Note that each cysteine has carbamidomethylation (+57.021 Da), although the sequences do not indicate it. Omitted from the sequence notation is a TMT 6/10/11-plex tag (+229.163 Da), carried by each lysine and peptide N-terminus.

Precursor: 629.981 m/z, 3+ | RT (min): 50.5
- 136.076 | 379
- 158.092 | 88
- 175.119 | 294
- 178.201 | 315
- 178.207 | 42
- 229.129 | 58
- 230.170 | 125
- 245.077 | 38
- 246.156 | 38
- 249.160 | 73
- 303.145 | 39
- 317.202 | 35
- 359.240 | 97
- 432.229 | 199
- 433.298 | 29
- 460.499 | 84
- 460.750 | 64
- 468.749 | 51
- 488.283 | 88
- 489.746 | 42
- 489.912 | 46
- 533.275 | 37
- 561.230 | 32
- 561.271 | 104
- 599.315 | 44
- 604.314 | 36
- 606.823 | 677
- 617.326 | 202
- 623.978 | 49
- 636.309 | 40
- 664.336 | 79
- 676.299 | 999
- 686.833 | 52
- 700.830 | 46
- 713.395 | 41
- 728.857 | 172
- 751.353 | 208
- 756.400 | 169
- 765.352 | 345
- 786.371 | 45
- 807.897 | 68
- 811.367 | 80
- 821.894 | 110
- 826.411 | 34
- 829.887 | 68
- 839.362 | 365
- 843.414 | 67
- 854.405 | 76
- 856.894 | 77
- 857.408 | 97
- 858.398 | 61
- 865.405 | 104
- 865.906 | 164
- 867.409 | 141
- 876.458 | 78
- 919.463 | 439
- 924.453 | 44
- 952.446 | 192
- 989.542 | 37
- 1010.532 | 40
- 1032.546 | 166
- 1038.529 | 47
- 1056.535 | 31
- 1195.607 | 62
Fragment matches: 136.076 -> imm Y, 158.092 -> y1-NH3, 175.119 -> y1, 229.129 -> y2-NH3, 230.170 -> tag ion, 245.077 -> int(DE), 246.156 -> y2, 317.202 -> b1, 359.240 -> y3, 432.229 -> b2, 468.749 -> y7(2+), 488.283 -> y4, 533.275 -> a3, 561.271 -> b3, 599.315 -> y5-H2O, 606.823 -> y9(2+), 617.326 -> y5, 623.978 -> precursor-H2O(3+), 636.309 -> b8(2+), 664.336 -> y10(2+), 676.299 -> b4, 700.830 -> b9(2+), 728.857 -> y11(2+), 756.400 -> y6-NH3, 765.352 -> b10(2+), 786.371 -> y12(2+), 811.367 -> a5, 821.894 -> b11(2+), 839.362 -> b5, 857.408 -> b12(2+), 919.463 -> y7-NH3, 924.453 -> a6, 952.446 -> b6, 1032.546 -> y8-NH3, 1195.607 -> y9-NH3
Proposed peptide: SDEDYLYREELAR
Est. probability: 99%
Other candidates: none found
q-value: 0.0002
Source protein: NADPH--cytochrome P450 reductase (Por, P37040)
Species: Mus musculus
Observed mass: 1886.921 Da
Residues the ladder does not order: Y7-R8

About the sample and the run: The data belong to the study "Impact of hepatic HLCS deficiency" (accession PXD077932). The sample was obtained from Mus musculus. The sample: run type: fraction series; material: liver; genotype: Hlcs floxed; time: 24 h fasted; tmt mix: eGFP-injected control and iCre-injected Hlcs liver knockout; fraction: 4. Cleaved with trypsin. The fragmentation method was HCD, and the measurements were made on Orbitrap Fusion Lumos.